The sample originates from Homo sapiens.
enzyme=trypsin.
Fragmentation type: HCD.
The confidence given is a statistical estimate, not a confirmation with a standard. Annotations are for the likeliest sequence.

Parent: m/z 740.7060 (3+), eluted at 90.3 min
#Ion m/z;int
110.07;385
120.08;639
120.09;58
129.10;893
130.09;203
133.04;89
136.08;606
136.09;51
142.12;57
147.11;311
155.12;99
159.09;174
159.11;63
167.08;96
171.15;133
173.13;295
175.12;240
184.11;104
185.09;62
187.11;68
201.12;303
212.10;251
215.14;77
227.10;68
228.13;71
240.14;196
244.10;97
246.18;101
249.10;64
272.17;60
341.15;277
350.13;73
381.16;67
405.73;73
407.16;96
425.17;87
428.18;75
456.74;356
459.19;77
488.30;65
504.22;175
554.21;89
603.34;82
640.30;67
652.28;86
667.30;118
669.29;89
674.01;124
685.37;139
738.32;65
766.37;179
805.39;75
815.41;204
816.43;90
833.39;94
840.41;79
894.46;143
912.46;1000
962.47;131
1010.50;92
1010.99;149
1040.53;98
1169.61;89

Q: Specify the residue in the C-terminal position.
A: It is lysine (K).

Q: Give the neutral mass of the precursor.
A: Mass (neutral) 2219.096 Da, computed as (m/z − 1.00728) × 3.

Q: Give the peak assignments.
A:
  120.08 imm F
  129.10 y1-H2O
  130.09 y1-NH3
  136.08 imm Y
  147.11 y1
  167.08 internal SP-H2O
  173.13 a2
  184.11 internal PN-CO
  185.09 internal SP
  201.12 b2
  212.10 internal PN
  244.10 internal NE
  246.18 y2
  341.15 internal PNE
  407.16 internal NEY
  425.17 internal PPDD
  428.18 internal SPNE
  456.74 y8 2+
  488.30 y4
  554.21 internal PPDDE
  603.34 y5
  667.30 internal PPDDEL
  674.01 y17 3+
  685.37 y12 2+
  738.32 internal PNEYFS
  815.41 y7
  833.39 b7-H2O
  894.46 y8-H2O
  912.46 y8
  1010.50 y17 2+
  1169.61 y10

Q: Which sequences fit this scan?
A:
- LSPNEYFSLEKPPDDELVK (prob. 99%)